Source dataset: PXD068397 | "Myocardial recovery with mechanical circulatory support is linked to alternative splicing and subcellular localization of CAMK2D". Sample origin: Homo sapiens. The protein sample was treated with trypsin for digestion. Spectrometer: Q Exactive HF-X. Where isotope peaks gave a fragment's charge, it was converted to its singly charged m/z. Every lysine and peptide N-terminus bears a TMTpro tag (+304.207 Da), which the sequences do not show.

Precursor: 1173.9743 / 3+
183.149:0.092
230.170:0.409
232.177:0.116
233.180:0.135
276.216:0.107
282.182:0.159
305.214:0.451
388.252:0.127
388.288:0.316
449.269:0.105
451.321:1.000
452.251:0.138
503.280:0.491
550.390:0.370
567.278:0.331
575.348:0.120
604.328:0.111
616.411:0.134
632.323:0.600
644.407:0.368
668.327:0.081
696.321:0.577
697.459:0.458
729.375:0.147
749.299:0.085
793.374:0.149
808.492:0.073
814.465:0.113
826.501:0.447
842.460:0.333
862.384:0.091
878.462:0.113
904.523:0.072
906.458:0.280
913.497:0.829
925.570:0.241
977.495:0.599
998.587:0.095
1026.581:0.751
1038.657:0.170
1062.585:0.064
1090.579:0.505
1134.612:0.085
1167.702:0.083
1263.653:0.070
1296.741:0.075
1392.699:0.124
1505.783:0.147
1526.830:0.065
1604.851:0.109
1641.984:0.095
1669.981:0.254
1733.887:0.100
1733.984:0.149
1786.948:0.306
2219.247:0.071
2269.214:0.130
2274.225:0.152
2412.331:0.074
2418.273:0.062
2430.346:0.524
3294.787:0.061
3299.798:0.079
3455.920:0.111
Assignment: M[+15.9949]DEPIAIPNKPYTEEELVEFVK
Confidence: very strong
PTMs: oxidation on M1
Molecular formula: C142[13C]21H258N28[15N]6O48S
Share of listed intensity explained: 78%
Backbone bonds with an ion: 18 of 21
From protein: Calsequestrin-2 (CASQ2, O14958)
Organism: Homo sapiens
Precursor neutral mass: 3518.901 Da
Specificity: one end was not made by the enzyme
Order taken from the database: P8-N9, P11-Y12, T13-E14
Fragment ions:
282.182: int(PIA)
305.214: intact tag
451.321: y1
452.251: b1
503.280: b2-64
550.390: y2
567.278: b2
575.348: y7-18^2
632.323: b3-64
644.407: int(PNK)
668.327: a3
696.321: b3
697.459: y3
729.375: b4-64
749.299: int(PYTEEE)
793.374: b4
808.492: y4-18
826.501: y4
842.460: b5-64
878.462: a5
904.523: int(PNKPY)
906.458: b5
913.497: b6-64
925.570: y5
977.495: b6
1026.581: b7-64
1038.657: y6
1062.585: a7
1090.579: b7
1167.702: y7
1296.741: y8
1526.830: y10
1669.981: b10-64
1733.984: b10
1786.948: y12
2219.247: y13
2412.331: y15-18
2418.273: b16-64
2430.346: y15